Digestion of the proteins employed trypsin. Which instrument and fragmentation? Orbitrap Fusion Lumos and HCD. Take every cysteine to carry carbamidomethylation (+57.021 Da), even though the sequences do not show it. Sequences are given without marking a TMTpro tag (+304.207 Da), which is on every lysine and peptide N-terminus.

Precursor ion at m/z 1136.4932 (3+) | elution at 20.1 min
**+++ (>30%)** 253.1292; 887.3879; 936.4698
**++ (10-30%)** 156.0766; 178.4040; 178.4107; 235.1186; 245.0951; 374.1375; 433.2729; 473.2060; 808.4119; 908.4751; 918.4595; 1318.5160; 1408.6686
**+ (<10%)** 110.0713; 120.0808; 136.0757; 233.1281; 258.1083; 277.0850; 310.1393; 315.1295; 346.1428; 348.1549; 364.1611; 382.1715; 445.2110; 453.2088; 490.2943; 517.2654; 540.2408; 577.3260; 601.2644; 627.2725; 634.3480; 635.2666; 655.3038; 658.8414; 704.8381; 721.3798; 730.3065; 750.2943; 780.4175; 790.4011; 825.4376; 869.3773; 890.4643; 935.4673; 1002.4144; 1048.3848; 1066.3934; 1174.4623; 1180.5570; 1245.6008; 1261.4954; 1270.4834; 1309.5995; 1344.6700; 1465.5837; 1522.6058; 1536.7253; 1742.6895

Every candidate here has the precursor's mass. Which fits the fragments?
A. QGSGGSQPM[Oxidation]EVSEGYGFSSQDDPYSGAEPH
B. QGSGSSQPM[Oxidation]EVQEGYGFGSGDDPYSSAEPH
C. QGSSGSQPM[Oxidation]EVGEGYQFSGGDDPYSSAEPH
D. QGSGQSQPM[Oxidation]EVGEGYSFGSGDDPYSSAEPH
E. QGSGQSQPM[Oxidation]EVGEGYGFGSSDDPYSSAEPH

B, that is, QGSGSSQPM[Oxidation]EVQEGYGFGSGDDPYSSAEPH.

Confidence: 0.98
Assignments: {"y1": 156.0766, "y2": 253.1292, "y3": 382.1715, "y4": 453.2088, "y5": 540.2408, "y6": 627.2725, "y8": 887.3879, "y9": 1002.4144, "y11": 1174.4623, "y12": 1261.4954, "y13": 1318.5160, "y14": 1465.5837, "y15": 1522.6058, "y17": 1742.6895, "b1": 433.2729, "b2": 490.2943, "b3": 577.3260, "b4": 634.3480, "b5": 721.3798, "b6": 808.4119, "b7": 936.4698, "b9": 1180.5570, "b10": 1309.5995, "b11": 1408.6686, "b12": 1536.7253, "y2-H2O": 235.1186, "y3-H2O": 364.1611, "y8-H2O": 869.3773, "b6-H2O": 790.4011, "b7-H2O": 918.4595, "b10-CH4SO": 1245.6008, "b11-CH4SO": 1344.6700, "a6": 780.4175, "a7": 908.4751, "int PM[Oxidation]": 245.0951, "int QE": 258.1083, "int M[Oxidation]E": 277.0850, "int QEG": 315.1295, "int PYS": 348.1549, "int PM[Oxidation]E": 374.1375, "int PM[Oxidation]EV": 473.2060, "int PM[Oxidation]EVQ": 601.2644, "int PYSSAE": 635.2666, "int PM[Oxidation]EVQE": 730.3065, "immonium H": 110.0713, "immonium F": 120.0808, "immonium Y": 136.0757}